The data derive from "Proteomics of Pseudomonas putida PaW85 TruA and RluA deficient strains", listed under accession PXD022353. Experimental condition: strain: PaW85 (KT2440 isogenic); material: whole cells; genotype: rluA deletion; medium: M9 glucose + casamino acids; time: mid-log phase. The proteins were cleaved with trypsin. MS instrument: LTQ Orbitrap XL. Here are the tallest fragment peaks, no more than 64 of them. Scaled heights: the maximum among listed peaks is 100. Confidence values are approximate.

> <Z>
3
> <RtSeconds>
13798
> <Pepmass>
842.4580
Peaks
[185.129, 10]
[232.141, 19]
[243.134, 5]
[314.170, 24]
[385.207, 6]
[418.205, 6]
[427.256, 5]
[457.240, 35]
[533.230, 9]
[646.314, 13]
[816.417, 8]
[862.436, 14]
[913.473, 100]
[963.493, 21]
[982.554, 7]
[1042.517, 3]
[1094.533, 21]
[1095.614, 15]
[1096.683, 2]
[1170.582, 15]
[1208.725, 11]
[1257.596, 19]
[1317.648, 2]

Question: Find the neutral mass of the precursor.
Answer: 2524.352 Da, the result of (m/z minus 1.00728) times 3.

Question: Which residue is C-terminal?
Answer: Arginine, symbol R.

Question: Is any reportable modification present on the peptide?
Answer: Negative.

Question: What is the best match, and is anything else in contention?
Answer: AAIELGADKLLLFGAEPGLLDADGR
P(correct): 0.90

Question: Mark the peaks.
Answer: y2 (232.14), y4 (418.21), y5 (533.23), y6 (646.31), y8 (816.42), y9 (913.47), y9^2+ (457.24), y10 (1042.52), y12 (1170.58), y13 (1317.65), b4 (385.21), b10 (982.55), b12 (1208.73), internal AI (185.13), internal IE (243.13), internal AIE (314.17), internal AIEL (427.26)